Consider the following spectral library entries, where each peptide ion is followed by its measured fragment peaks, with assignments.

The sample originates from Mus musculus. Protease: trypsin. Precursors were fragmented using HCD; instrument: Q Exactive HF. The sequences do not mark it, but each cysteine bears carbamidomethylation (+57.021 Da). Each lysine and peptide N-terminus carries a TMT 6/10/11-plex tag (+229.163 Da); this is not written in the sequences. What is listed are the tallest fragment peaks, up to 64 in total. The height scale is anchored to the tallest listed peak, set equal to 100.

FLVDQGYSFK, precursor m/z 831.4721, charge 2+
120.081 9 Imm-F
136.076 4 Imm-Y
152.873 2
167.075 2
173.150 4
175.156 3
176.160 4
183.149 3
185.165 3
186.153 4
188.160 11
199.180 2
229.167 3
230.170 100 tag ion
230.177 11
248.181 20
301.426 33
332.866 2
344.213 3
349.243 17 a1
369.614 2
376.275 30 y1
377.238 51 b1
394.265 3
430.816 7
455.845 2
457.450 2
462.328 11 a2
463.308 4
473.326 2
490.322 23 b2
523.344 9 y2
537.687 3
539.307 3
552.335 2
553.302 12
561.397 3 a3
562.321 3
585.410 2
588.839 4
589.391 10 b3
597.690 2
610.376 14 y3
615.738 2
658.700 3
666.427 2
673.717 2
676.712 3
682.073 2
704.418 24 b4
707.304 2
726.539 9
746.969 2
835.732 2
889.498 3 b6
941.492 3 y6-NH3
958.517 8 y6
1073.541 4 y7
1121.580 2 b8-H2O
1176.660 3
1285.695 2 y9
1426.951 2
1437.017 2
1635.256 3
Probability correct: 99%

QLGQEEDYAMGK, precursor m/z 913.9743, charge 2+
134.993 2
136.076 9 Imm-Y
150.103 1
151.177 2
158.136 2
173.150 8
175.119 2
175.156 6
176.160 8
181.134 1
185.214 1
186.153 6
188.160 11
209.353 2
210.025 2
213.525 33
230.170 100 tag ion
230.177 11
241.082 2
246.165 2
247.197 9
248.181 25
248.187 2
253.426 1
273.213 2
301.426 13
330.233 24 a1
331.218 2
340.023 1
340.812 1
357.245 2
358.228 51 b1
376.275 20 y1
394.170 2
433.297 22 y2
443.318 3 a2
457.392 2
471.313 14 b2
501.491 2
528.334 11 b3
545.361 3
564.336 12 y3
628.262 2
628.397 6 a4
635.375 10 y4
655.910 1
656.393 3 b4
757.441 2 a5
784.455 2
785.434 7 b5
798.437 9 y5
799.443 10
1012.485 2 b7-NH3
1013.483 3
1029.506 14 b7
1043.510 2
1165.580 3
1193.570 3
1263.604 2 b9
1293.542 2
1357.629 3
1669.820 2
1671.815 3
1673.814 2
Probability correct: 99%